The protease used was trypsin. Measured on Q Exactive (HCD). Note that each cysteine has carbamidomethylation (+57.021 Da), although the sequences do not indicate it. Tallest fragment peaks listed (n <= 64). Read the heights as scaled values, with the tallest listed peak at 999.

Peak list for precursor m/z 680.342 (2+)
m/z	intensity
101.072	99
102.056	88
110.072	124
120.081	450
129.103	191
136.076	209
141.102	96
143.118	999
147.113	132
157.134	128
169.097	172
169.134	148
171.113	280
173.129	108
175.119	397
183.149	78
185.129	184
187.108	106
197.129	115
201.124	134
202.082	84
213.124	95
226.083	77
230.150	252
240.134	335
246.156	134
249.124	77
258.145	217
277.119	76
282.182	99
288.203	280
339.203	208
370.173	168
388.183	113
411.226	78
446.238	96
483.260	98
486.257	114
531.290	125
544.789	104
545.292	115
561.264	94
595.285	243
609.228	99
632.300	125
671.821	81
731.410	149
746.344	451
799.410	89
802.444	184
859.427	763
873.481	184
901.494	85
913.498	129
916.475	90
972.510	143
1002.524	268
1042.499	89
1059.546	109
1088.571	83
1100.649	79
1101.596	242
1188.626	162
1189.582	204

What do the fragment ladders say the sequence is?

The precursor appears at m/z 680.342 with charge 2+; its neutral mass is 1358.669 Da.

The y ladder begins at 19.018 (water plus a proton) and is read from the C-terminus:
y1 175.119: +156.101 = R
y2 246.156: +71.037 = A
y4 446.238: +200.082 = a gap that may be A + E (this step gives no order)
y5 561.264: +115.026 = D
y6 632.300: +71.036 = A
y7 746.344: +114.044 = N
y8 859.427: +113.083 = L/I
y9 972.510: +113.083 = L/I
y10 1059.546: +87.036 = S
Whole peptide (MH+) minus the last y ion: 300.13 = a gap that may be H + Y, or N + W (this step gives no order)

Beginning at a proton (1.007), read the b ions from the N-terminus:
b2 187.108: +186.101 = a gap that may be S + V (this step gives no order)
b4 388.183: +201.075 = a gap that may be N + S (this step gives no order)

From b 187.108, y 1059.546 and the neutral mass: 114.03 = N

From these steps alone: (186.101 Da)NSLLNAD(200.082 Da)AR. L stands for leucine or isoleucine, which have the same mass.

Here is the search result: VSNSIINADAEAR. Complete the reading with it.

Gap 186.101 -> VS (186.100)
Gap 200.082 -> AE (200.080)
Whole peptide: calculated 1358.679 Da, measured 1358.669.

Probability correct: 90%
What each peak is: 859.43: y8; 746.34: y7; 175.12: y1; 169.10: b2-H2O; 370.17: b4-H2O; 972.51: y9; 246.16: y2; 632.30: y6; 388.18: b4; 1059.55: y10; 187.11: b2; 483.26: b5-H2O; 446.24: y4; 561.26: y5; 102.06: imm. E